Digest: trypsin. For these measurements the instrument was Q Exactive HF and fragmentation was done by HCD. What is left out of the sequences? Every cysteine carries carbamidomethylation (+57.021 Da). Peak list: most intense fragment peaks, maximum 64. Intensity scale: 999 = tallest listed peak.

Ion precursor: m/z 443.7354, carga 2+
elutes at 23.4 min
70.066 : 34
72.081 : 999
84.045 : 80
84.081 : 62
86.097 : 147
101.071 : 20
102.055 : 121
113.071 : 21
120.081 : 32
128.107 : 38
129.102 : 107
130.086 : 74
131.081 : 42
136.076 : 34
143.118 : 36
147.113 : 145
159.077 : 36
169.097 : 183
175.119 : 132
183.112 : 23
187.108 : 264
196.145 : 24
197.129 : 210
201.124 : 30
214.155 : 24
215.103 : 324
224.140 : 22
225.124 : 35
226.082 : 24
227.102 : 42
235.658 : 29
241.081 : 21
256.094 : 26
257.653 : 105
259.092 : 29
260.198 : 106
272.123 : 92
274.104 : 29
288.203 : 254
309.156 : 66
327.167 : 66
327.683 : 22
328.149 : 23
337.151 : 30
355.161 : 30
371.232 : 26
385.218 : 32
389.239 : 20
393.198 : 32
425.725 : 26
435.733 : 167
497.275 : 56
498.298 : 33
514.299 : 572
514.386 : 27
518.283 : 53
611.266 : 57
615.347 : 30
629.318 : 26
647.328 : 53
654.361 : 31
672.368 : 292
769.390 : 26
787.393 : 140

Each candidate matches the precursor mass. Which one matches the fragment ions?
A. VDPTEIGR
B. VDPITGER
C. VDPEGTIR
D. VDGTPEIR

It's D: VDGTPEIR.

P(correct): 99%
Assignments:
immonium P 70.066
immonium V 72.081
immonium E-H2O 84.045
immonium L/I 86.097
immonium E 102.055
GT-CO internal 131.081
GT internal 159.077
y1 175.119
a2 187.108
b2 215.103
PE internal 227.102
DGT-H2O internal 256.094
y4^2+ 257.653
b3 272.123
DGT internal 274.104
y2 288.203
y6-H2O^2+ 327.683
TPE internal 328.149
b4-H2O 355.161
y4-NH3 497.275
y4 514.299
y5 615.347
y6-H2O 654.361
y6 672.368
y7-H2O 769.390
y7 787.393